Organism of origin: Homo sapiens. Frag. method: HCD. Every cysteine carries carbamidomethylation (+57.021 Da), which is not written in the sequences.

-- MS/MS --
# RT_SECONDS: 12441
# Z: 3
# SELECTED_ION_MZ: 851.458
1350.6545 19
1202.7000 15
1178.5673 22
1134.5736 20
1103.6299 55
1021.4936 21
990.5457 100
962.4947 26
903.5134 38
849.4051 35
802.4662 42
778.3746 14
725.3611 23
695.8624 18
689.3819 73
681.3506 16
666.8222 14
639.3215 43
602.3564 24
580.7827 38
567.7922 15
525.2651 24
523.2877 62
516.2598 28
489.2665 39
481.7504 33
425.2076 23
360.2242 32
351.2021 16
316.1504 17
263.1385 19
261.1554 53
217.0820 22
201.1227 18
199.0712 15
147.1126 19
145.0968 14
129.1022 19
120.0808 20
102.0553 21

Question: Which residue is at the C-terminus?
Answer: K, that is, lysine.

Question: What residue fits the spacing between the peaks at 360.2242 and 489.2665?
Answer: The gap is 129.0423, which matches glutamate (E), residue mass 129.0426.

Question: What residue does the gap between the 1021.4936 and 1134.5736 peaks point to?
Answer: A difference of 113.0800 is observed; it matches leucine or isoleucine (L/I), residue mass 113.0841.

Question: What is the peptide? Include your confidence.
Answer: TAPPGVSAGPDAISEVLSTLSLEVNK
Reliability: very high

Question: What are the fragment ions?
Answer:
147.1126  y1
261.1554  y2
360.2242  y3
489.2665  y4
602.3564  y5
689.3819  y6
802.4662  y7
903.5134  y8
990.5457  y9
1103.6299  y10
1202.7000  y11
523.2877  b6
681.3506  b8
1021.4936  b12
1134.5736  b13
1350.6545  b15
129.1022  y1-H2O
145.0968  a2
199.0712  internal-SE-H2O
201.1227  internal-IS
217.0820  internal-SE
316.1504  internal-SEV
351.2021  internal-PPGV
102.0553  immonium E